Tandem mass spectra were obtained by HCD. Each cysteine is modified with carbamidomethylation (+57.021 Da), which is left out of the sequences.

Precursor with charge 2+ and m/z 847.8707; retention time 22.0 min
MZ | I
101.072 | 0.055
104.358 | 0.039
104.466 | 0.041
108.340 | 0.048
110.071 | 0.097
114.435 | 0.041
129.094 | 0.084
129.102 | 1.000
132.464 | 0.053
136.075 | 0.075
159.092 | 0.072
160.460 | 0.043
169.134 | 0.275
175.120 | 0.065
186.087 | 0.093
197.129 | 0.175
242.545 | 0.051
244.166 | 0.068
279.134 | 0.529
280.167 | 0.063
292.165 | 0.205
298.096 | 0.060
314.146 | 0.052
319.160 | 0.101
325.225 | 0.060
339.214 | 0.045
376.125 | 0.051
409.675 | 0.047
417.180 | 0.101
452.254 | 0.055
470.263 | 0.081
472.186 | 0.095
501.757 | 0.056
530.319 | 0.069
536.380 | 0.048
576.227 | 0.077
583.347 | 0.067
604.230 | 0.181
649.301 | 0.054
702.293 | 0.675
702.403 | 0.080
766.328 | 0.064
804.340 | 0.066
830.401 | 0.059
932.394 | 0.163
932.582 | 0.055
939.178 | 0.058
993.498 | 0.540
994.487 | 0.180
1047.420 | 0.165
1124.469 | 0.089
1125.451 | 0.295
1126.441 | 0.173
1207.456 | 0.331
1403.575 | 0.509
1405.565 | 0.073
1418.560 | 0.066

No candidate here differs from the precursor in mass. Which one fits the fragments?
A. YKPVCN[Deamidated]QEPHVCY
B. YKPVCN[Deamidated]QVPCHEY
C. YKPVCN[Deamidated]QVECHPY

Candidate C: YKPVCN[Deamidated]QVECHPY.

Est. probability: 90%
Other possibilities: YKPVCNQ[Deamidated]VECHPY, probability 5%
Assignments, taking the likeliest candidate:
279.134: y2+ +PY
576.227: y4+ +CH
804.340: y6+ +VE
932.394: y7+ +Q
1047.420: y8+ +N[Deamidated]
1207.456: y9+ +C
604.230: y9++
1403.575: y11+ +PV
702.293: y11++
766.328: y12++ +K
292.165: b2+ +YK
325.225: int KPV
472.186: int PVCN[Deamidated]
101.072: immonium Q
110.071: immonium H
136.075: immonium Y